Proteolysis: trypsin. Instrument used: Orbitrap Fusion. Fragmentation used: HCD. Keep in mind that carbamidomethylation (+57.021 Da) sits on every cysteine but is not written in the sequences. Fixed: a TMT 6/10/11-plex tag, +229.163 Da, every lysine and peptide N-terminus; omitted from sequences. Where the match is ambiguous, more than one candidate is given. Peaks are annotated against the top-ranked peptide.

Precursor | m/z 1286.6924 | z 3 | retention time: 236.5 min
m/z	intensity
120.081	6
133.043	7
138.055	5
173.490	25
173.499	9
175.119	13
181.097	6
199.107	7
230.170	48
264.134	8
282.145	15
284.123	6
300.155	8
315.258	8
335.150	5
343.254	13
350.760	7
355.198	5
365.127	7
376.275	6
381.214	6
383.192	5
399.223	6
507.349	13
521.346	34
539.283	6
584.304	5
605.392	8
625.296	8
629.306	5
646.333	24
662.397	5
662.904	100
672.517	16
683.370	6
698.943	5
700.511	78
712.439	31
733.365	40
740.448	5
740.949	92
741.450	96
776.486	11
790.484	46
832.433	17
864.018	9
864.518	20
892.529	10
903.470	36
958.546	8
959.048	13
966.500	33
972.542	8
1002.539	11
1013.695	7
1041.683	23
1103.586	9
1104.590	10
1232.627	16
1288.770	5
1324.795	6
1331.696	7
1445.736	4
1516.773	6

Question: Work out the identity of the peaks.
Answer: 175.119 [y1], 335.150 [y2], 646.333 [y5], 733.365 [y6], 832.433 [y7], 903.470 [y8], 1002.539 [y9], 1103.586 [y10], 1232.627 [y11], 1331.696 [y12], 1445.736 [y13], 1516.773 [y14], 343.254 [b1], 700.511 [b2], 350.760 [b2^2], 1041.683 [b5], 521.346 [b5^2], 605.392 [b7^2], 1324.795 [b8], 662.904 [b8^2], 712.439 [b9^2], 740.949 [b10^2], 790.484 [b11^2], 864.018 [b12^2], 892.529 [b13^2], 972.542 [b14^2], 629.306 [y5-17], 315.258 [a1], 672.517 [a2], 1013.695 [a5], 181.097 [internal PT-18], 199.107 [internal PT], 282.145 [internal PTT-18], 284.123 [internal PAD], 300.155 [internal PTT], 355.198 [internal AVSP], 365.127 [internal FGC], 383.192 [internal PADV], 399.223 [internal PTTV], 539.283 [internal PADVGV], 584.304 [internal PTTVAN], 625.296 [internal PPFPAD], 120.081 [F immonium], 133.043 [C(cam) immonium], 230.170 [tag ion], 741.450 [b10^2 13C], 1104.590 [y10 13C]

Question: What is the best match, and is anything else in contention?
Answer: LKPPFPADVGVFGCPTTVANVETVAVSPTICR (firm, 99%)

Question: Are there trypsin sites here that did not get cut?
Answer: No.

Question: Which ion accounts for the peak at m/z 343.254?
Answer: The peak at m/z 343.254 comes from b1, that is, the first residue (L), charge 1+.

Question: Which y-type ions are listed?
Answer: y1, y2, y5, y6, y7, y8, y9, y10, y11, y12, y13 and y14.

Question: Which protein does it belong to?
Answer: NADH dehydrogenase [ubiquinone] flavoprotein 1, mitochondrial (NDUFV1, A0A8D1GLK1), residues 225 to 256; the same sequence is also encoded elsewhere (other genes: 4).